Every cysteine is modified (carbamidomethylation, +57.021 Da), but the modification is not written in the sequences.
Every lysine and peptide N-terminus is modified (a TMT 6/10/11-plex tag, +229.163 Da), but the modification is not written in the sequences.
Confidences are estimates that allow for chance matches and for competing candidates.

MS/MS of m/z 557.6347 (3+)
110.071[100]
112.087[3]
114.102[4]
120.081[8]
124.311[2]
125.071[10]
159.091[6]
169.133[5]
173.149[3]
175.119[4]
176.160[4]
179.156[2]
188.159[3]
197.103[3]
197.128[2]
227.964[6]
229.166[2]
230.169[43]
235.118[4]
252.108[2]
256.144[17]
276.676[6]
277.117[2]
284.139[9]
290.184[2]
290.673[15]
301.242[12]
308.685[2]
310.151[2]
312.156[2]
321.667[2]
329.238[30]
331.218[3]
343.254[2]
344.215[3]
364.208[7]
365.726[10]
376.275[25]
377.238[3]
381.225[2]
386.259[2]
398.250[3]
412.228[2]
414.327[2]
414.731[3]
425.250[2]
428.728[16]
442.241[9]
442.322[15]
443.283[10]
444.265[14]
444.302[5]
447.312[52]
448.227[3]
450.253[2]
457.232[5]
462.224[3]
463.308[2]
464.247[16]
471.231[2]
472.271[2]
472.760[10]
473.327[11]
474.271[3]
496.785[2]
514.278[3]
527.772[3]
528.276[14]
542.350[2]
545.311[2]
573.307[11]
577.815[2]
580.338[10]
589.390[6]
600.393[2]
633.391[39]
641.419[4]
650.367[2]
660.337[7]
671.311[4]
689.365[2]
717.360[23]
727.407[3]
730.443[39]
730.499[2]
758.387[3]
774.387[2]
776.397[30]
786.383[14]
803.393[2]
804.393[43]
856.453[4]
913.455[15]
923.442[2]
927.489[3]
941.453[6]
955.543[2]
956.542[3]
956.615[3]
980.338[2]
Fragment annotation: 110.071 immonium H, 159.091 immonium W, 230.169 cleaved tag, 235.118 internal-HP, 256.144 internal-PW-CO, 284.139 internal-PW, 301.242 a1, 308.685 y3-NH3²⁺, 329.238 b1, 365.726 y4²⁺, 376.275 y1, 444.265 b2, 447.312 y2, 448.227 y10³⁺, 462.224 b7-H2O²⁺, 471.231 b7²⁺, 545.311 a3, 573.307 b3, 633.391 y3, 660.337 b4, 689.365 a5, 717.360 b5, 730.443 y4, 776.397 a6, 786.383 b6-H2O, 804.393 b6, 913.455 a7, 923.442 b7-H2O, 941.453 b7
Potential peptides:
  VDESGSHPWAK: 99%
Formula: C69[13C]8H117N17[15N]2O22
Explained intensity: 64%
Cleavages seen: 10 of 10
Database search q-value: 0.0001
Measured neutral mass: 1669.882 Da
Order not fixed by the main ion series: none

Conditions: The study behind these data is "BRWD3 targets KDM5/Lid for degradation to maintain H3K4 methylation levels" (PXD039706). Sampled organism(s): Drosophila melanogaster. The study asks how the Cul4-DDB1 substrate receptor BRWD3 controls H3K4 methylation in Drosophila. Anti-HA immunoprecipitates from embryos expressing BRWD3-HA and from Oregon-R control embryos (three biological replicates each) were TMT-labelled, pooled and analysed together to find BRWD3 interactors. Recorded for this sample: material: embryos; time: 18-24 h after egg laying; extract: anti-HA immunoprecipitation; mixed conditions: BRWD3-HA IP and Oregon-R control IP, 3 replicates each. Protein digestion was performed with trypsin. Run on Orbitrap Fusion, fragmented with HCD.